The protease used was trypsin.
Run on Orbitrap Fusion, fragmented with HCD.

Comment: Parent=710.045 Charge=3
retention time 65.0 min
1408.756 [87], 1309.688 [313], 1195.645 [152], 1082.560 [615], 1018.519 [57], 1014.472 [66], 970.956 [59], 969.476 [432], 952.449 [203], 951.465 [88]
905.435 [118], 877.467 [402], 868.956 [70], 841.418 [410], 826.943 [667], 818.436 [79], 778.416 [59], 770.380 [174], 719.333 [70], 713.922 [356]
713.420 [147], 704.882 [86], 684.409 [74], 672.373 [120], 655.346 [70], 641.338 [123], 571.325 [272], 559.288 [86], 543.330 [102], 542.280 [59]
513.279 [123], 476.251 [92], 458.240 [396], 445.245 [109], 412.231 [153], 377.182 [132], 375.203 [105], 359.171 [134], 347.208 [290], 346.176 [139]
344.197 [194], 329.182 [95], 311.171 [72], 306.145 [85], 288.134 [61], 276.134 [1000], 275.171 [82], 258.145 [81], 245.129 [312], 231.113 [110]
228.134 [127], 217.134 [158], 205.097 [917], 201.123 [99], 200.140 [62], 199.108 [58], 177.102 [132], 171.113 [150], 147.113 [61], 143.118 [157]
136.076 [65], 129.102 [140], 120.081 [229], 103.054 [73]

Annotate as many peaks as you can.
120.081 = imm. F, 129.102 = y1-18, 143.118 = internal AV-28, 147.113 = y1, 171.113 = internal AV, 177.102 = a2, 199.108 = internal TP, 200.140 = internal NI-28, 201.123 = internal VT, 205.097 = b2, 217.134 = internal PF-28, 228.134 = internal NI, 245.129 = internal PF, 258.145 = y2-17, 275.171 = y2, 276.134 = b3, 329.182 = internal GAVT, 344.197 = internal PFV, 346.176 = internal TPF, 347.208 = a4, 375.203 = b4, 377.182 = y6-17^2+, 412.231 = y3, 445.245 = internal VTPF, 458.240 = b5-18, 476.251 = b5, 513.279 = y4, 571.325 = internal PFVNI, 641.338 = y5, 655.346 = y11^2+, 684.409 = internal PFVNII, 704.882 = y12^2+, 770.380 = y6, 778.416 = y13^2+, 818.436 = y14-17^2+, 826.943 = y14^2+, 841.418 = y7, 868.956 = y15-17^2+, 877.467 = y15^2+, 951.465 = y8-18, 952.449 = y8-17, 969.476 = y8, 1082.560 = y9, 1195.645 = y10, 1309.688 = y11, 1408.756 = y12

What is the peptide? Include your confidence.
FGAVTPFVNIIQAEQTHQK (0.99)

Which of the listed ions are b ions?
b2, b3, b4 and b5.

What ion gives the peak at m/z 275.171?
m/z 275.171 is labelled y2, which refers to the last 2 residues (QK), charge 1+.